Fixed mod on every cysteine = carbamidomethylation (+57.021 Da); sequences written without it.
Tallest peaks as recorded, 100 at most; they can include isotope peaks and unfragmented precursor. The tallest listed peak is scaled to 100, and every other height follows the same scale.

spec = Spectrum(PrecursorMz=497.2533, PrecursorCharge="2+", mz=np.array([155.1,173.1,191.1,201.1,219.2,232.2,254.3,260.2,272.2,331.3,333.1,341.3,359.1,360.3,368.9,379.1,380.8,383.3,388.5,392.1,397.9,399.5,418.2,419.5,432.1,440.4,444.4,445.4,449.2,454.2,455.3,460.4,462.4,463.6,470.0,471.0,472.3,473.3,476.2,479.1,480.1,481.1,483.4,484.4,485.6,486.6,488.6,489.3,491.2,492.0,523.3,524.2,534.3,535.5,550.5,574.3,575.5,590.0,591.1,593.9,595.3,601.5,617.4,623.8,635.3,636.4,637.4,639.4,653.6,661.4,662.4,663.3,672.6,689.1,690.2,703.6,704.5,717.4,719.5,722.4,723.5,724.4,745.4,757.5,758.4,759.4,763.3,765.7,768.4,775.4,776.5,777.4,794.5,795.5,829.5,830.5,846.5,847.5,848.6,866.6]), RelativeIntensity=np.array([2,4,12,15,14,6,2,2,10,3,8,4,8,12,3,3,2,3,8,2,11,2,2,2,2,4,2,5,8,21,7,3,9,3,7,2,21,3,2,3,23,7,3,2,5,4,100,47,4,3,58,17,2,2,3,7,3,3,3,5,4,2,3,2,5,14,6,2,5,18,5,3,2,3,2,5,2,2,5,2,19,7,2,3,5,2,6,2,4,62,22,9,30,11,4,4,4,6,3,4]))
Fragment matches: 260.2 = y(2), 445.4 = y(4), 574.3 = y(5), 661.4 = y(6), 775.4 = y(7), 388.5 = y(7)(2+), 846.5 = y(8), 219.2 = b(2), 333.1 = b(3), 847.5 = b(8), 201.1 = b(2)-H2O, 191.1 = a(2), 488.6 = precursor-H2O(2+), 575.5 = y(5) isotope, 662.4 = y(6) isotope, 776.5 = y(7) isotope, 848.6 = b(8) isotope
Top hit: FANSENALK
Conf.: very strong, 99%
Calculated mass: 992.4927 Da
Error: -0.7 ppm
Matched intensity: 34%
Bonds covered: 7 of 8
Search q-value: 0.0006
Precursor neutral mass: 992.492 Da
Residues the ladder does not order: N6-A7

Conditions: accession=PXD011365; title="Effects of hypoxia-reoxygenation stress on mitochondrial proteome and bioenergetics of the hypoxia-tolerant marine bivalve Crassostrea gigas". Sample organism: Magallana gigas. Recorded for this sample: material: gill mitochondria; extract: phosphoprotein-enriched mitochondrial proteins. Enzyme: trypsin. Low-resolution MS/MS; allow 0.5 m/z on fragment masses.